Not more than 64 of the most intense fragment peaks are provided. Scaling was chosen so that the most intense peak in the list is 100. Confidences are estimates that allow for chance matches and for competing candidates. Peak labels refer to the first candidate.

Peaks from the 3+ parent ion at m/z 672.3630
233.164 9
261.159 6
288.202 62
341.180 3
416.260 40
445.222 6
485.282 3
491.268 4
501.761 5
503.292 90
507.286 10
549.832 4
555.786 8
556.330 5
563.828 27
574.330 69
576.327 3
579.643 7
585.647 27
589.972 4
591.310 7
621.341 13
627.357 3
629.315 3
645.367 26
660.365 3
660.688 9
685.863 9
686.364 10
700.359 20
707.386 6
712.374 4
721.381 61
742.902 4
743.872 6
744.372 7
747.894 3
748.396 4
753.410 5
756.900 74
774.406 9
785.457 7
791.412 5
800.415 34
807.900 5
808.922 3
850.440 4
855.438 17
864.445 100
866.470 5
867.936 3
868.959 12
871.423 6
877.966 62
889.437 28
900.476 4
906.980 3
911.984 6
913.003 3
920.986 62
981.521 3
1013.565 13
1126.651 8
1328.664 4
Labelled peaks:
288.202  y2+
416.260  y3+
503.292  y4+
574.330  y5+
645.367  y6+
774.406  y7+
889.437  y8+
445.222  y8++
501.761  y9++
877.966  y16++
585.647  y16+++
261.159  b2+
785.457  b7+
900.476  b8+
1013.565  b9+
507.286  b9++
1126.651  b10+
563.828  b10++
621.341  b11++
685.863  b12++
721.381  b13++
756.900  b14++
800.415  b15++
864.445  b16++
920.986  b17++
485.282  y4-H2O+
627.357  y6-H2O+
871.423  y8-H2O+
868.959  y16-H2O++
712.374  b13-H2O++
747.894  b14-H2O++
791.412  b15-H2O++
855.438  b16-H2O++
911.984  b17-H2O++
233.164  a2+
341.180  int(PDK)
686.364  b12++ iso1
748.396  b14-H2O++ iso1
Top hit: FLPDKAIDLIDEAASQLR (99%)
Mods: none
Calculated monoisotopic mass: 2014.0735 Da
Bonds covered: 12 of 17
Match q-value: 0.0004
Neutral mass: 2014.067 Da
Order not fixed by the main ion series: F1-L2, P3-I7

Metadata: Protease for the digest: trypsin. MS instrument: LTQ Orbitrap Velos | fragmentation: CID.